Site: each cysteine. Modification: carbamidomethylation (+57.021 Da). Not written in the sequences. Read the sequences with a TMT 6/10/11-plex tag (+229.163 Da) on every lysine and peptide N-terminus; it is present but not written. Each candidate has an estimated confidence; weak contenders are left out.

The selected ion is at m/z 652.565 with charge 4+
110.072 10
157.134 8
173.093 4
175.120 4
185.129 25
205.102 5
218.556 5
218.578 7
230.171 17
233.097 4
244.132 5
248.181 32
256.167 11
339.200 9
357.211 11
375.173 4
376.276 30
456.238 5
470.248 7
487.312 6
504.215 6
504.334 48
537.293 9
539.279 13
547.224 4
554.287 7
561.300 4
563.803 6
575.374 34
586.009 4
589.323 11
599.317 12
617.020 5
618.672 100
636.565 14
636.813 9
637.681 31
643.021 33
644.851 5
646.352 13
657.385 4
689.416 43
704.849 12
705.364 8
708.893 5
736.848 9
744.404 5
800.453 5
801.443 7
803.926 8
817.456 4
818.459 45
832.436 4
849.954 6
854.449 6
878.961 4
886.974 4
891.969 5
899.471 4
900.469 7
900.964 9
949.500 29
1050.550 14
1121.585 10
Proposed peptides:
* LMDHGQSHPDDKDM[Oxidation]YSTR [60%]
* something unlisted [40%]
Fragment assignments: 110.07: imm(H), 175.12: y1, 230.17: whole tag, 456.24: b6^2, 589.32: b3, 636.57: parent-64^4, 636.81: parent-64^4 M+1, 704.85: y10-64^2, 736.85: y10^2

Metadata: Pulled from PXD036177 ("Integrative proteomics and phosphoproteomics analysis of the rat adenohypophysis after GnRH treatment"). Species of origin: Rattus norvegicus. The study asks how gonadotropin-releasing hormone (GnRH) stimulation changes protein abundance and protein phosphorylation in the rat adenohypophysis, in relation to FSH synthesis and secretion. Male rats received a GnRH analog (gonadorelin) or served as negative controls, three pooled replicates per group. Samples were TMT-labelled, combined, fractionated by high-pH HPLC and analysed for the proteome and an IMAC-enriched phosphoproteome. Experimental condition: material: adenohypophysis; multiplexed conditions: negative control and GnRH (gonadorelin) treated. Digestion: trypsin. Run on Q Exactive HF, fragmented with HCD.